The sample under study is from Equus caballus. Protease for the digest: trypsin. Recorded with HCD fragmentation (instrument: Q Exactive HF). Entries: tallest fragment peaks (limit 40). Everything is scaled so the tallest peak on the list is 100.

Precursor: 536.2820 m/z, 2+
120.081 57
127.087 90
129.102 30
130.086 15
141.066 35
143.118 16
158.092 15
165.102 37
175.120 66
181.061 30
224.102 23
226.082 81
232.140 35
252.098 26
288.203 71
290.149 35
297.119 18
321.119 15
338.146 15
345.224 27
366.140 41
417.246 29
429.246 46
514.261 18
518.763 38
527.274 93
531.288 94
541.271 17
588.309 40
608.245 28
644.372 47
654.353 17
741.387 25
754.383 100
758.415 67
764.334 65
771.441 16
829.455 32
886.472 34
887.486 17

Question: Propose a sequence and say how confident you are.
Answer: [+57.0215]-QGANINEIR (prob. 0.85)

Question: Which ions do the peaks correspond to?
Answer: 531.288 = y4, 527.274 = parent-H2O²⁺, 226.082 = b2-NH3, 288.203 = y2, 758.415 = y6, 175.120 = y1, 644.372 = y5, 886.472 = y8, 829.455 = y7, 417.246 = y3, 741.387 = y6-NH3, 514.261 = y4-NH3, 297.119 = b3-NH3, 541.271 = b5, 158.092 = a1

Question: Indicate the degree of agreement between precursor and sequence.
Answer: Using the theoretical m/z of 536.2807, one obtains an error of +2.4 ppm.

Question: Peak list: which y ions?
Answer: y1, y2, y3, y4, y5, y6, y7 and y8.

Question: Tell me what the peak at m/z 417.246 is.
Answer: The ion y3 gives the peak at m/z 417.246; it corresponds to the last 3 residues (EIR), charge 1+.

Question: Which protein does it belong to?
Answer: Poly(rC) binding protein 1 (PCBP1, A0A9L0SKS1), residues 298 to 306.